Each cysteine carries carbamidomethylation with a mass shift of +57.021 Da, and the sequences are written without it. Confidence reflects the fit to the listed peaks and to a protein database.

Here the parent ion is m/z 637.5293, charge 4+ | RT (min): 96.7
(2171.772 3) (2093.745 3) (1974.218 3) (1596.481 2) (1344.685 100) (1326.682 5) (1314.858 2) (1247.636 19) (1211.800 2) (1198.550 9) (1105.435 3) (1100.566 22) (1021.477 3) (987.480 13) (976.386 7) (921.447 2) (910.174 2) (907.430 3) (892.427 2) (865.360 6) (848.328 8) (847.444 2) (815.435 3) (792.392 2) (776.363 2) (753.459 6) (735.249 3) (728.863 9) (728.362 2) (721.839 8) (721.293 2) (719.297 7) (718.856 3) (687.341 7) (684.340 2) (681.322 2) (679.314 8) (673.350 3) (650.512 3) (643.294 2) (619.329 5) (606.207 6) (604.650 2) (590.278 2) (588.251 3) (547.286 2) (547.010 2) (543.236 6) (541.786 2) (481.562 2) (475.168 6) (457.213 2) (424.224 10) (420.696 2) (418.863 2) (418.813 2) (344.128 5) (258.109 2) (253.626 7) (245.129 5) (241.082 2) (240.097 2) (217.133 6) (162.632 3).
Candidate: IPMDMMEQEPFLGDKAS[Phospho]DREK
P(correct): 0.99
Modifications: phosphorylation on S17 | Monoisotopic mass: 2546.0892 Da | Observed mass: 2546.088 Da | Order not fixed by the main ion series: I1-D4, P10-F11, G13-S17, D18-K21
Matched peaks: 217.133 = internal PF-CO | 240.097 = internal EQ-H2O | 245.129 = internal PF | 258.109 = internal EQ | 344.128 = internal PMD | 457.213 = b4 | 475.168 = internal PMDM | 481.562 = y12 3+ | 543.236 = y9 2+ | 547.286 = y4 | 588.251 = b5 | 606.207 = internal PMDMM | 687.341 = y6-H3PO4 | 719.297 = b6 | 721.839 = y12 2+ | 735.249 = internal PMDMME | 815.435 = y7-H3PO4 | 848.328 = b7 | 976.386 = b8 | 987.480 = y9-H3PO4 | 1100.566 = y10-H3PO4 | 1105.435 = b9 | 1198.550 = y10 | 1247.636 = y11-H3PO4 | 1344.685 = y12-H3PO4
Apparently also in the isolation window: HRPDLIDFDSLSKENVFENNR, 4+, precursor 637.07. Ions: 619.329 = b5 | 679.314 = y5 | 847.444 = b7 | 892.427 = y7 | 1021.477 = y8

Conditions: Sample source (organism): Carassius carassius. The sample: material: brain; extract: phosphopeptides (TiO2 enrichment). Proteins were digested with trypsin. Measured on Q Exactive.